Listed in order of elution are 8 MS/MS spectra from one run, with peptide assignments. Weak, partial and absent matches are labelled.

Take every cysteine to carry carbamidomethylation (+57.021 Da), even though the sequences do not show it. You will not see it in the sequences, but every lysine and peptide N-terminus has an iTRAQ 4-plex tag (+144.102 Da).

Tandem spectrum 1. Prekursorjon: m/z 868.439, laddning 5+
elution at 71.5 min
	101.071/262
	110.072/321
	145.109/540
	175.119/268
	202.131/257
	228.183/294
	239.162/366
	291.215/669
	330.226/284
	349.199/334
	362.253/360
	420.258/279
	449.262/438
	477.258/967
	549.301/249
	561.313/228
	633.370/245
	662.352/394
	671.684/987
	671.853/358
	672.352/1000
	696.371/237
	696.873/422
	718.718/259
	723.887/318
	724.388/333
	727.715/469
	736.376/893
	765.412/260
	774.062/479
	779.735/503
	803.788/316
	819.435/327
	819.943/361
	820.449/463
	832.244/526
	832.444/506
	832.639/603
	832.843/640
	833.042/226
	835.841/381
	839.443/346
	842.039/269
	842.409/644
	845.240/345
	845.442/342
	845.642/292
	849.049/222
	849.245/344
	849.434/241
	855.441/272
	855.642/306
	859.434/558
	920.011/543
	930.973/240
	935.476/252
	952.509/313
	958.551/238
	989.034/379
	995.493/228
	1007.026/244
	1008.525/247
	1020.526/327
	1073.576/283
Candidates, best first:
* GFQPSRPTAQQEPDGKPASS(+79.97)PVIM(+15.99)ASQTTHKEEK picked at isotope +1 (low, 45%)
* GFQPSRPTAQQEPDGKPAS(+79.97)SPVIM(+15.99)ASQTTHKEEK picked at isotope +1 (very low, 15%)
* GFQPSRPTAQQEPDGKPASSPVIM(+15.99)ASQTT(+79.97)HKEEK picked at isotope +1 (very low, 10%)
* GFQPSRPTAQQEPDGKPASSPVIM(+15.99)AS(+79.97)QTTHKEEK picked at isotope +1 (very low, 5%)
Localization is not certain.
Peak identities under the best match: 291.22 = y1 +K, 420.26 = y2 +E, 549.30 = y3 +E, 958.55 = y5 +HK, 723.89 = y10(2+), 202.13 = b1 +G, 349.20 = b2 +F, 477.26 = b3 +Q, 671.85 = b11(2+), 736.38 = b12(2+) +E, 842.41 = b14(2+) +PD, 1007.03 = b16(2+) +GK, 671.68 = b16(3+), 727.72 = b18(3+) +PA, 845.44 = y12-17(2+), 449.26 = a3, 855.44 = p-64(5+), 101.07 = imm. Q, 110.07 = imm. H, 145.11 = intact tag, 672.35 = b11(2+) isotope, 724.39 = y10(2+) isotope, 855.64 = p-64(5+) isotope

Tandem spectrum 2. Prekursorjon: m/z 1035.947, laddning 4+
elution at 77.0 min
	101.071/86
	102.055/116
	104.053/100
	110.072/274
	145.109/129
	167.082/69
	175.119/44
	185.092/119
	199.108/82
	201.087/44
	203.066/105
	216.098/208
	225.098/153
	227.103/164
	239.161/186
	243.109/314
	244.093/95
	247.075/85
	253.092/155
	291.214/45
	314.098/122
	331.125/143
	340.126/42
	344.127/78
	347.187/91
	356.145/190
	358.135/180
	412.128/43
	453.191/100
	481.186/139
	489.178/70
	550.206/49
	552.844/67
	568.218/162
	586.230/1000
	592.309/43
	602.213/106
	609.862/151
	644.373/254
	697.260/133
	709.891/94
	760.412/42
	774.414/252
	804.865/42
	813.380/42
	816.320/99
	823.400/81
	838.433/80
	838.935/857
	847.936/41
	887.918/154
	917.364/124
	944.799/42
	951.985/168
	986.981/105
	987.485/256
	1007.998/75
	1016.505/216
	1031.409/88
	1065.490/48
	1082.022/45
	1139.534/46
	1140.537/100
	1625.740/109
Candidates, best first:
* SKAQKENS(+79.97)MEEPEEMDSQDAETTNTTEPMDHS picked at isotope +2 (fairly high, 90%)
Backbone bonds with an ion: 12 of 31
Peak identities: 243.11 = y2 +HS, 358.14 = y3 +D, 489.18 = y4 +M, 586.23 = y5 +P, 816.32 = y7 +TE, 917.36 = y8 +T, 1031.41 = y9 +N, 552.84 = b6(2+), 609.86 = b7(2+) +N, 823.40 = b10(2+) +S(+79.97)ME, 887.92 = b11(2+) +E, 1065.49 = b14(2+) +PEE, 225.10 = y2-18, 340.13 = y3-18, 568.22 = y5-18, 697.26 = y6-18, 644.37 = b8-98(2+), 709.89 = b9-98(2+), 774.41 = b10-98(2+), 838.94 = b11-98(2+), 951.99 = b13-98(2+), 1016.51 = b14-98(2+), 1082.02 = b15-98(2+), 1139.53 = b16-98(2+), 199.11 = int. EP-28, 201.09 = int. AE, 203.07 = int. DS, 216.10 = int. SQ, 227.10 = int. EP, 244.09 = int. EN, 247.08 = int. MD, 253.09 = int. DH, 331.13 = int. DSQ, 344.13 = int. PMD, 356.15 = int. EEP, 481.19 = int. PMDH, 602.21 = int. PEEMD, 101.07 = imm. Q, 102.06 = imm. E, 104.05 = imm. M, 110.07 = imm. H, 145.11 = intact tag

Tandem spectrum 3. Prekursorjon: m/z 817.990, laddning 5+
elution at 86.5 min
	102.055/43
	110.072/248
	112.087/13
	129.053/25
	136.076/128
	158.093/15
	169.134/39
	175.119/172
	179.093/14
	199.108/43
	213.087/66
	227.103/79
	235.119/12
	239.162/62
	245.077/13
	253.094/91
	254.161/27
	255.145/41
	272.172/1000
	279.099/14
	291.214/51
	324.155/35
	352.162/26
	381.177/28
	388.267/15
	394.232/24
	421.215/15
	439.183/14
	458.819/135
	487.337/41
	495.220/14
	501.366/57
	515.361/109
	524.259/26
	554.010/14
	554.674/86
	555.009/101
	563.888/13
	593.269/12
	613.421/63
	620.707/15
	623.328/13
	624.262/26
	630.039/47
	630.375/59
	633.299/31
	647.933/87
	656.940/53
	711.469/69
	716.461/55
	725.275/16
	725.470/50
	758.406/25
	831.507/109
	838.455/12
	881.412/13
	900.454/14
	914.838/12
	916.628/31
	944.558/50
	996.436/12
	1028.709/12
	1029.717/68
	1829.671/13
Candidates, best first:
* KKVQIPVSHPDPEPVSDNEDDSY(+79.97)DEEVHDPR picked at isotope +1 (low, 60%)
* KKVQIPVSHPDPEPVS(+79.97)DNEDDSYDEEVHDPR picked at isotope +1 (very low, 20%)
* KKVQIPVSHPDPEPVSDNEDDS(+79.97)YDEEVHDPR picked at isotope +1 (very low, 10%)
Localization is not certain.
Peak identities under the best match: 175.12 = y1 +R, 272.17 = y2 +P, 524.26 = y4 +HD, 623.33 = y5 +V, 881.41 = y7 +EE, 996.44 = y8 +D, 916.63 = b4, 458.82 = b4(2+), 1029.72 = b5 +I, 515.36 = b5(2+), 563.89 = b6(2+) +P, 613.42 = b7(2+) +V, 656.94 = b8(2+) +S, 725.47 = b9(2+) +H, 831.51 = b11(2+) +PD, 554.67 = b11(3+), 944.56 = b13(2+) +PE, 630.04 = b13(3+), 158.09 = y1-17, 254.16 = y2-18, 255.15 = y2-17, 647.93 = b8-18(2+), 716.46 = b9-18(2+), 199.11 = int. PE-28, 213.09 = int. PD, 227.10 = int. PE, 235.12 = int. HP, 245.08 = int. ED, 253.09 = int. HD, 324.16 = int. PEP, 352.16 = int. VHD, 439.18 = int. PDPE, 495.22 = int. EEVH, 633.30 = int. PVSHPD, 102.06 = imm. E, 110.07 = imm. H, 112.09 = imm. R-17, 136.08 = imm. Y, 555.01 = b11(3+) isotope, 630.38 = b13(3+) isotope

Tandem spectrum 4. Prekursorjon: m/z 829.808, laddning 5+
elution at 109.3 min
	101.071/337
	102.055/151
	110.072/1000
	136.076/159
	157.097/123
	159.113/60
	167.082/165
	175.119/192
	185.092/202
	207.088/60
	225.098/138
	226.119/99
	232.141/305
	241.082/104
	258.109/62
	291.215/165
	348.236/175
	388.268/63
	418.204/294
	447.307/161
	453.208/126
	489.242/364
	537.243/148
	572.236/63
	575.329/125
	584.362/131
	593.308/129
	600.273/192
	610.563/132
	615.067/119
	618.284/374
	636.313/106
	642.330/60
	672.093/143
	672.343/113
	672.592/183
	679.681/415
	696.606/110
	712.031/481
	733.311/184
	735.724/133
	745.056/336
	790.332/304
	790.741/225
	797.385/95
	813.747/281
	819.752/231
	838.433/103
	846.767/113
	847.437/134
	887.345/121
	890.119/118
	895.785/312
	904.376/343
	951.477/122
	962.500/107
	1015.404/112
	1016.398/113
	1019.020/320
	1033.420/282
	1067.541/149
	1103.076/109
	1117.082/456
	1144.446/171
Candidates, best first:
* DYNVQIKFPDREENPVHSVEPSIQENGDEAGEGR picked at isotope +2 (fairly high, 95%)
Backbone bonds with an ion: 18 of 33
Peak identities: 175.12 = y1 +R, 232.14 = y2 +G, 418.20 = y4 +GE, 489.24 = y5 +A, 618.28 = y6 +E, 733.31 = y7 +D, 790.33 = y8 +G, 904.38 = y9 +N, 1033.42 = y10 +E, 537.24 = b3 +DYN, 636.31 = b4 +V, 575.33 = b7(2+) +QIK, 1019.02 = b14(2+), 679.68 = b14(3+), 1067.54 = b15(2+) +P, 712.03 = b15(3+), 1117.08 = b16(2+) +V, 745.06 = b16(3+), 790.74 = b17(3+) +H, 819.75 = b18(3+) +S, 895.79 = b20(3+) +VE, 600.27 = y6-18, 887.35 = y9-17, 1015.40 = y10-18, 1016.40 = y10-17, 1144.45 = y11-17, 572.24 = y11-18(2+), 157.10 = int. PS-28, 167.08 = int. PS-18, 185.09 = int. PS, 207.09 = int. HS-18, 225.10 = int. HS, 258.11 = int. QE, 453.21 = int. HSVE, 101.07 = imm. Q, 102.06 = imm. E, 110.07 = imm. H, 136.08 = imm. Y

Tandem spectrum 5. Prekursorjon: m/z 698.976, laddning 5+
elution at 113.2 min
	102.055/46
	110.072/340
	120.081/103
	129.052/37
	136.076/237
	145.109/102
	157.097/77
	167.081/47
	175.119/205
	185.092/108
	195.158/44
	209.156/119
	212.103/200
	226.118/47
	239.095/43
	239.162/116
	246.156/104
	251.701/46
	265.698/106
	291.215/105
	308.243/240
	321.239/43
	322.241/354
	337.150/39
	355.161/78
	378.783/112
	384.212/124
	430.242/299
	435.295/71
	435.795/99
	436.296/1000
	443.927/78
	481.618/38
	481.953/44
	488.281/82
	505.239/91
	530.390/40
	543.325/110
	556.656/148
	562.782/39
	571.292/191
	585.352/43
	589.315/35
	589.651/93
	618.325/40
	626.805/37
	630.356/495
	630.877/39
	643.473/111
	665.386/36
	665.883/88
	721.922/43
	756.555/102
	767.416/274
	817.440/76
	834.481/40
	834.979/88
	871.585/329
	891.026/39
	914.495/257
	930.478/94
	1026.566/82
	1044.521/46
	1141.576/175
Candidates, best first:
* KLLLDPSST(+79.97)PTKALNGAEPNYHSLPSAR picked at isotope +1 (low, 40%)
* KLLLDPSS(+79.97)TPTKALNGAEPNYHSLPSAR picked at isotope +1 (very low, 25%)
* KLLLDPS(+79.97)STPTKALNGAEPNYHSLPSAR picked at isotope +1 (very low, 20%)
* KLLLDPSSTPT(+79.97)KALNGAEPNYHSLPSAR picked at isotope +1 (very low, 10%)
Localization is not certain.
Peak identities under the best match: 175.12 = y1 +R, 246.16 = y2 +A, 430.24 = y4 +PS, 543.33 = y5 +L, 630.36 = y6 +S, 767.42 = y7 +H, 384.21 = y7(2+), 930.48 = y8 +Y, 1044.52 = y9 +N, 1141.58 = y10 +P, 571.29 = y10(2+), 209.16 = b1(2+) +K, 530.39 = b2 +L, 265.70 = b2(2+), 643.47 = b3 +L, 322.24 = b3(2+), 756.56 = b4 +L, 378.78 = b4(2+), 871.59 = b5 +D, 436.30 = b5(2+), 562.78 = y10-17(2+), 626.81 = y11-18(2+), 157.10 = int. PS-28, 167.08 = int. PS-18, 185.09 = int. PS, 212.10 = int. PN, 355.16 = int. GAEP, 102.06 = imm. E, 110.07 = imm. H, 136.08 = imm. Y, 145.11 = intact tag

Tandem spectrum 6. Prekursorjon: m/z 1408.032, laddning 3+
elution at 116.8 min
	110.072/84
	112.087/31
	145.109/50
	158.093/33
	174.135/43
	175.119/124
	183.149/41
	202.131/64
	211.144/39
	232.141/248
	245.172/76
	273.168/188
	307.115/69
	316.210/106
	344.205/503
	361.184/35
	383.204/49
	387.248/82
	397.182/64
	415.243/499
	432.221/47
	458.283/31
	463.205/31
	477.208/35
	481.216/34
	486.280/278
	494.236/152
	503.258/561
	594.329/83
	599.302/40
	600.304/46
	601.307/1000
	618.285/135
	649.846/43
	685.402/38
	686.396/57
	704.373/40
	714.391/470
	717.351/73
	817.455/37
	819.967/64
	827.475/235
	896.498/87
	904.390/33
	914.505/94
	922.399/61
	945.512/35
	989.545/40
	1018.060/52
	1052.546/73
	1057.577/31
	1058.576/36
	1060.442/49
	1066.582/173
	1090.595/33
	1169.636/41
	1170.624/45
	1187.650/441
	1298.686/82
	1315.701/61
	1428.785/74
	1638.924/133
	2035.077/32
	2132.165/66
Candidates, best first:
* GAAAADLLSSS(+79.97)PESQHGGTQPPGGGQPLLQPTKVDAAEGR picked at isotope +1 (medium, 65%)
* GAAAADLLSS(+79.97)SPESQHGGTQPPGGGQPLLQPTKVDAAEGR picked at isotope +1 (very low, 15%)
* GAAAADLLSSSPES(+79.97)QHGGTQPPGGGQPLLQPTKVDAAEGR picked at isotope +1 (very low, 10%)
* GAAAADLLSSSPESQHGGT(+79.97)QPPGGGQPLLQPTKVDAAEGR picked at isotope +1 (very low, 5%)
Localization is not certain.
Peak identities under the best match: 175.12 = y1 +R, 232.14 = y2 +G, 361.18 = y3 +E, 432.22 = y4 +A, 503.26 = y5 +A, 618.29 = y6 +D, 717.35 = y7 +V, 989.55 = y8 +K, 1090.60 = y9 +T, 1187.65 = y10 +P, 594.33 = y10(2+), 1315.70 = y11 +Q, 1428.79 = y12 +L, 1638.92 = y14 +PL, 819.97 = y14(2+), 1018.06 = y19(2+), 2132.17 = y20 +P, 1066.58 = y20(2+), 202.13 = b1 +G, 273.17 = b2 +A, 344.21 = b3 +A, 415.24 = b4 +A, 486.28 = b5 +A, 601.31 = b6 +D, 714.39 = b7 +L, 827.48 = b8 +L, 914.51 = b9 +S, 158.09 = y1-17, 1169.64 = y10-18, 1170.62 = y10-17, 1298.69 = y11-17, 649.85 = y11-17(2+), 1057.58 = y20-18(2+), 896.50 = b9-18, 922.40 = b18-17(2+), 174.14 = a1, 245.17 = a2, 316.21 = a3, 387.25 = a4, 458.28 = a5, 686.40 = a7, 183.15 = int. PL-28, 211.14 = int. PL, 397.18 = int. PGGGQ, 494.24 = int. PPGGGQ, 685.40 = int. PTKVD, 110.07 = imm. H, 112.09 = imm. R-17, 145.11 = intact tag

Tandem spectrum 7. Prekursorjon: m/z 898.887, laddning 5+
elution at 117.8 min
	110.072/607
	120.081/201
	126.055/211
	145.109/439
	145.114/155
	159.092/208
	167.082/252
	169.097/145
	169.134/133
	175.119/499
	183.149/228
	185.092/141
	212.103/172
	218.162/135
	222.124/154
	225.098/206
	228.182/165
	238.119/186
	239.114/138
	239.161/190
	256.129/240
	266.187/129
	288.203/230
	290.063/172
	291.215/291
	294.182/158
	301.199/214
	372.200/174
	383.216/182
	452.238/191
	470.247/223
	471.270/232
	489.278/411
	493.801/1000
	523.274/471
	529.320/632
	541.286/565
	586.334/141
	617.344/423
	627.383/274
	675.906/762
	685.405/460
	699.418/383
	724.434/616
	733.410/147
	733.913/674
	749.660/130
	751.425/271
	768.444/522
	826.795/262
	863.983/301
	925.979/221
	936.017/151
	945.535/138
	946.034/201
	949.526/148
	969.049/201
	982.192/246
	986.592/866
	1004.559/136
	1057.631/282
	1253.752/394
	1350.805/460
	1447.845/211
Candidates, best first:
* THSAPLPNISKADDDIIQKPAETS(+79.97)PPPVAPKPMTLR picked at isotope +1 (medium, 80%)
* THSAPLPNISKADDDIIQKPAET(+79.97)SPPPVAPKPMTLR picked at isotope +1 (very low, 5%)
Localization is not certain.
Peak identities under the best match: 175.12 = y1 +R, 288.20 = y2 +L, 617.34 = y5 +PMT, 986.59 = y7 +PK, 493.80 = y7(2+), 1057.63 = y8 +A, 529.32 = y8(2+), 1253.75 = y10 +PV, 627.38 = y10(2+), 1350.81 = y11 +P, 675.91 = y11(2+), 724.43 = y12(2+) +P, 383.22 = b2 +TH, 470.25 = b3 +S, 541.29 = b4 +A, 751.43 = b6 +PL, 925.98 = b15(2+), 452.24 = b3-18, 523.27 = b4-18, 733.41 = b6-18, 218.16 = a1, 169.10 = int. AP, 212.10 = int. PN, 225.10 = int. HS, 238.12 = int. SAP-18, 256.13 = int. SAP, 294.18 = int. PPV, 110.07 = imm. H, 145.11 = intact tag

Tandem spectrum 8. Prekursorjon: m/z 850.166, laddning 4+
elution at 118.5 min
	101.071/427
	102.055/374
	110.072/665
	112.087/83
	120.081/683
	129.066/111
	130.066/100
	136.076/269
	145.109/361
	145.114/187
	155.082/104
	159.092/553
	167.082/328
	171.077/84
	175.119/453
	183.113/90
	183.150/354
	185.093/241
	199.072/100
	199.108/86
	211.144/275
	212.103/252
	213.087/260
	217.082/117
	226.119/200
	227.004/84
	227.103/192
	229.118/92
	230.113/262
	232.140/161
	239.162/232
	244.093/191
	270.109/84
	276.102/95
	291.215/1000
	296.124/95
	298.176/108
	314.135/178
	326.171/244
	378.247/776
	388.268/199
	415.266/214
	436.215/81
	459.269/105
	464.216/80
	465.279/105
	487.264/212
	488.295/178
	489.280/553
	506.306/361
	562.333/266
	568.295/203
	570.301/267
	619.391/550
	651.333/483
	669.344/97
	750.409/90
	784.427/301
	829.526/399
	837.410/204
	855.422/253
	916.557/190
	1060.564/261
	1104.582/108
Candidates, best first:
* GHTQTWPDTSS(+79.97)PEVM(+15.99)QTQVESPLLQSK picked at isotope +2 (low, 55%)
* GHTQTWPDTS(+79.97)SPEVM(+15.99)QTQVESPLLQSK picked at isotope +2 (very low, 15%)
* GHTQTWPDT(+79.97)SSPEVM(+15.99)QTQVESPLLQSK picked at isotope +2 (very low, 10%)
Localization is not certain.
Peak identities under the best match: 291.22 = y1 +K, 378.25 = y2 +S, 506.31 = y3 +Q, 619.39 = y4 +L, 829.53 = y6 +PL, 415.27 = y6(2+), 916.56 = y7 +S, 568.30 = b4, 669.34 = b5 +T, 855.42 = b6 +W, 488.30 = y3-18, 489.28 = y3-17, 651.33 = b5-18, 326.17 = b5-18(2+), 837.41 = b6-18, 167.08 = int. SP-18, 183.15 = int. PL-28, 185.09 = int. SP, 199.07 = int. DT-18, 199.11 = int. PE-28, 211.14 = int. PL, 212.10 = int. TQ-18, 213.09 = int. PD, 217.08 = int. DT, 227.10 = int. PE, 229.12 = int. EV, 230.11 = int. TQ, 276.10 = int. M(+15.99)Q, 296.12 = int. PDT-18, 298.18 = int. SPL, 314.14 = int. PDT, 101.07 = imm. Q, 102.06 = imm. E, 110.07 = imm. H, 159.09 = imm. W, 145.11 = intact tag

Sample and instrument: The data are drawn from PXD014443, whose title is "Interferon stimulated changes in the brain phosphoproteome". The sample was obtained from Mus musculus. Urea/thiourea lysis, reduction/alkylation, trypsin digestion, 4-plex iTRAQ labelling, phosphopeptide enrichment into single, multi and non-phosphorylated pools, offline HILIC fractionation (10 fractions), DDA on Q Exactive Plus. The sample: material: primary astrocytes; extract: singly phosphorylated peptides; fraction: 2. Proteins were proteolysed with trypsin.